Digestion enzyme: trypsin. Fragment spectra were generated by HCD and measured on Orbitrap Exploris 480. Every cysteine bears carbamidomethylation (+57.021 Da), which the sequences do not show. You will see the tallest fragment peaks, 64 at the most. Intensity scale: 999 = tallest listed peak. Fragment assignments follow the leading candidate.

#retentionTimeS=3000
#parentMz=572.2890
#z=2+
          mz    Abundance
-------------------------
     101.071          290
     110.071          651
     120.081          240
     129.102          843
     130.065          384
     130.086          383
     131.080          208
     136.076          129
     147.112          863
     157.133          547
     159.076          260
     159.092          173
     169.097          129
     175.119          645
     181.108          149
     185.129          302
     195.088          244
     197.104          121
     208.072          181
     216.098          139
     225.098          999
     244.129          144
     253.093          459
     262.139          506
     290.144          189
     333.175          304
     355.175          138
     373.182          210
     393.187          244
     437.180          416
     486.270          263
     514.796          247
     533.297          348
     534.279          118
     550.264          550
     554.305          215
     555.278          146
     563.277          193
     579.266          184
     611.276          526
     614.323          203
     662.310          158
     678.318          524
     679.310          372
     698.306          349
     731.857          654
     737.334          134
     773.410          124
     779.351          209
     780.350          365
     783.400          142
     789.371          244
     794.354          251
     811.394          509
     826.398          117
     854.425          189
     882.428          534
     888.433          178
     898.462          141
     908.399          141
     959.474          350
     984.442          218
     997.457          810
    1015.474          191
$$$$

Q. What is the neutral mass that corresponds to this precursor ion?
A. 1142.563 Da, found by subtracting 1.00728 from the m/z and multiplying the difference by 2.

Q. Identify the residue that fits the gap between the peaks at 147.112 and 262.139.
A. Gap of 115.027 observed, consistent with residue mass 115.027 for aspartate (D).

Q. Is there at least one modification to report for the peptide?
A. Yes, as follows: cyclisation to pyroglutamate on the N-terminus.

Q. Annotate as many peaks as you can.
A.
y1 +K: 147.112
y2 +D: 262.139
y3 +A: 333.175
y5 +SL: 533.297
b5: 611.276
b6 +S: 698.306
b7 +L: 811.394
b8 +A: 882.428
b9 +D: 997.457
y1-18: 129.102
y1-17: 130.086
y2-18: 244.129
a7: 783.400
precursor-18^2+: 563.277
immonium Q: 101.071

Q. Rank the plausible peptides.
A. [-17.0265]-QREVDSLADK - confident
Apparently also in the isolation window: SHPAWTGGNQQLM[+15.9949]DR [z=3] - y1 175.119, b2 225.098, y2 290.144, b4 393.187, y3 437.180, y4 550.264, b5 579.266, y5 678.318, b7 737.334, b8 794.354, b9 908.399